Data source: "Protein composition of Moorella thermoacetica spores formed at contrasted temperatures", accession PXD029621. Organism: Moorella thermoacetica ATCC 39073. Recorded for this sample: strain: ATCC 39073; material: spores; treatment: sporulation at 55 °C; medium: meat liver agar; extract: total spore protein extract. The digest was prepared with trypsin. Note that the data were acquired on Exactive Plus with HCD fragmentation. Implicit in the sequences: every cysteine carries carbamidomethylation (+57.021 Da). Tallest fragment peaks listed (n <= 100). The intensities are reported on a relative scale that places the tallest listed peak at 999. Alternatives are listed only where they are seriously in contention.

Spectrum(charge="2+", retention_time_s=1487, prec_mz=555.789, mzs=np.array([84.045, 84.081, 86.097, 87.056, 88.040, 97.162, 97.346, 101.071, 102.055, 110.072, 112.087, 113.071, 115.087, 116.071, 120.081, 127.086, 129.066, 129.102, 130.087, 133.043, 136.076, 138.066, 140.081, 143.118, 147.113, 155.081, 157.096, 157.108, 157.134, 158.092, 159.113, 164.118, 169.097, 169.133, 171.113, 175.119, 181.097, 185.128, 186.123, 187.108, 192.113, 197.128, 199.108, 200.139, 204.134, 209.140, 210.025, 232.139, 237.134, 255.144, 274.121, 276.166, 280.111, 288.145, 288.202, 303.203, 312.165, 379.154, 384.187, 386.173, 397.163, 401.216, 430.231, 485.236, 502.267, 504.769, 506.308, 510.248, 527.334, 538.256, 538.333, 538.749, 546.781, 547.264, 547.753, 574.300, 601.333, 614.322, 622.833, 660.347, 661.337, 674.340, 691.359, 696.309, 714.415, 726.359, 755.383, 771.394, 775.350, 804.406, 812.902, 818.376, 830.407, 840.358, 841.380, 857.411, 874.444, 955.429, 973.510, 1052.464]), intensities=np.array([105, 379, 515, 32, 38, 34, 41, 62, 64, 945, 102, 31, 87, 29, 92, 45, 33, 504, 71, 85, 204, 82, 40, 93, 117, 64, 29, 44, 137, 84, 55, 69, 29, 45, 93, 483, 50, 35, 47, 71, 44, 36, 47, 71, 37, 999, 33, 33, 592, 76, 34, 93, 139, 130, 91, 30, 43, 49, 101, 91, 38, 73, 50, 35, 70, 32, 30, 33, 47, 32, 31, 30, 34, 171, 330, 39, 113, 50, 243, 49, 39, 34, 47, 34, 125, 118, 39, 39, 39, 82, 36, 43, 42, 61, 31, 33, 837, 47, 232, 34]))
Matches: {"HVCIVTPER": "99%"}
Modified residues: only the fixed ones
Chemical formula: C47H79N15O14S
Monoisotopic mass: 1109.5652 Da
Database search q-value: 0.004
Measured neutral mass: 1109.563 Da
Termini: one end was not made by the enzyme
Order not fixed by the main ion series: P7-E8
Fragment assignments: y1 175.119, y3 401.216, y4 502.267, y5 601.333, y6 714.415, y7 874.444, y8 973.510, b2 237.134, b3 397.163, b4 510.248, y1-H2O 157.108, y1-NH3 158.092, y3-NH3 384.187, y4-NH3 485.236, y7-NH3 857.411, b3-H2O 379.154, a2 209.140, precursor-H2O^2 546.781, internal TP-CO 171.113, internal TP-H2O 181.097, internal TP 199.108, internal CI 274.121, Imm-E-H2O 84.045, Imm-L/I 86.097, Imm-E 102.055, Imm-H 110.072, Imm-R-NH3 112.087, Imm-C(cam) 133.043